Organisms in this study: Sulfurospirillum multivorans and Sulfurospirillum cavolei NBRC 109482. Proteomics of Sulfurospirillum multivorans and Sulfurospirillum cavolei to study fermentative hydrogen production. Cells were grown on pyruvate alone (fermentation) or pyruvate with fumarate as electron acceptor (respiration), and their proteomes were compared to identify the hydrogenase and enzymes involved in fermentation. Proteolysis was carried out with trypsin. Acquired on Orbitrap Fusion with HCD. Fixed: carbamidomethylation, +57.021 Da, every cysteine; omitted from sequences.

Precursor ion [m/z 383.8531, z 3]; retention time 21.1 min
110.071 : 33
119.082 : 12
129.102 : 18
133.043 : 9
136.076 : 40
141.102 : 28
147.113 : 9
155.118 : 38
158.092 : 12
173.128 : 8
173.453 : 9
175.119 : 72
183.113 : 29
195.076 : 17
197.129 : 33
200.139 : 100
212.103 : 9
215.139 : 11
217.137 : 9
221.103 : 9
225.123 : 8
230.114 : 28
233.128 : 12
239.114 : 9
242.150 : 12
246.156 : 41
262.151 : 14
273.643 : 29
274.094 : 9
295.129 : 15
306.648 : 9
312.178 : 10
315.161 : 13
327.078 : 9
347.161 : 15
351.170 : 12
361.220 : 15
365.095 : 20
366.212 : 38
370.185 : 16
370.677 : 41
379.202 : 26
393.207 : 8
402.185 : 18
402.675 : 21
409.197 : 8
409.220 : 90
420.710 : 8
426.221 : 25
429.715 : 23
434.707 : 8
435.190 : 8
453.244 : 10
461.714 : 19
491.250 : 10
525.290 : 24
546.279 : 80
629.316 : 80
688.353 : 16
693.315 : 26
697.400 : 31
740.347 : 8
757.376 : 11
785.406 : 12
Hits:
1) NITQM(ox)HYAR (99%)
Calculated mass: 1148.5397 Da | Bond coverage: 6 of 8 | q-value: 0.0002 | Measured neutral mass: 1148.537 Da
Peak assignments: Imm-H at 110.07; Imm-Y at 136.08; y_1-NH3 at 158.09; y_1 at 175.12; a_2 at 200.14; y_2 at 246.16; y_4^2 at 273.64; y_5-CH4SO^2 at 315.16; y_5^2 at 347.16; y_6-NH3^2 at 402.68; y_3 at 409.22; y_7-CH4SO^2 at 429.72; y_7^2 at 461.71; y_4 at 546.28; y_5-CH4SO at 629.32; y_5 at 693.32; y_6-CH4SO at 757.38
Probably mixed in: CGM(ox)PYVNHR/3 at m/z 383.84, with y_2 at 312.18; b_3 at 365.10; y_3 at 426.22; y_4 at 525.29; y_5 at 688.35; y_6 at 785.41